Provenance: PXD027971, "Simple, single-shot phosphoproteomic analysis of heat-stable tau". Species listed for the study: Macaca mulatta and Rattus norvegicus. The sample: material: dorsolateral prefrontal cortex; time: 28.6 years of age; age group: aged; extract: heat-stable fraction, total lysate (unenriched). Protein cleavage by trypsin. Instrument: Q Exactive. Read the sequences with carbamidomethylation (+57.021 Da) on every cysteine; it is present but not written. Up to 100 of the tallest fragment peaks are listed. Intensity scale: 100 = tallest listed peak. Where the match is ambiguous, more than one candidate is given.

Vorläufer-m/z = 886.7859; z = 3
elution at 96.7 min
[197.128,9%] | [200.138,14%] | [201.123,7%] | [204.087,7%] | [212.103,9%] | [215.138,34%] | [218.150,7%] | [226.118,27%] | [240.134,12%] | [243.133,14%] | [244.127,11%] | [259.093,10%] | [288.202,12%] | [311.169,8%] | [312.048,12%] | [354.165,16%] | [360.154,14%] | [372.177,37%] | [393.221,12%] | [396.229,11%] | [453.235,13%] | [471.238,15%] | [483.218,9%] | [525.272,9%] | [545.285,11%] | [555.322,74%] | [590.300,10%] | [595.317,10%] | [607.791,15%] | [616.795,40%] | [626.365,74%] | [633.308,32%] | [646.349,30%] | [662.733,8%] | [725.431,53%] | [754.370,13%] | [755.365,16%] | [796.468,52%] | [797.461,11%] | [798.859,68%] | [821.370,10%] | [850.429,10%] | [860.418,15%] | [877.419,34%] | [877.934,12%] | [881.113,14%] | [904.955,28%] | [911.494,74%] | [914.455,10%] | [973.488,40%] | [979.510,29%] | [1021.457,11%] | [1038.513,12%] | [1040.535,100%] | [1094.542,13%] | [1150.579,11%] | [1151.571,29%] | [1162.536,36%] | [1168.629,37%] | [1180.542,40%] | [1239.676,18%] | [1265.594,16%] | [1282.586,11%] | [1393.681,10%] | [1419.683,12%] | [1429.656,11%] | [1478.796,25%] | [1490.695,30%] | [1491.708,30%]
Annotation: y10 = 1040.535, y9 = 911.494, y6 = 626.365, y5 = 555.322, y7 = 725.431, y8 = 796.468, b11 = 1180.542, y20++ = 973.488, b3 = 372.177, y11 = 1168.629, b11-H2O = 1162.536, a2 = 215.138, b15 13C = 1491.708, b15 = 1490.695, y19++ = 904.955, y15 = 1478.796, y12 = 1239.676, b3-H2O = 354.165, b4 = 471.238, internal AK = 200.138, b2 = 243.133, precursor-NH3+++ = 881.113, y22++ = 1094.542, b4-H2O = 453.235, b14 = 1419.683, internal APA = 240.134, b7 = 850.429, internal PV = 197.128, internal APAA = 311.169
Best candidate: EIEVLEHGDSAPAAAKEN(deam)AVAPSPVR
How sure: almost certain
Calculated mass: 2657.3297 Da
Precursor error: +2.3 ppm
Share of listed intensity explained: 59%
Cleavages seen: 14 of 25
Protein match: Paralemmin-1 (PALM, A0A1D5Q535)
Neutral mass: 2657.336 Da
Residues whose order the peaks leave open: E1-I2, L5-E6, G8-A11, P12-A14, P22-R26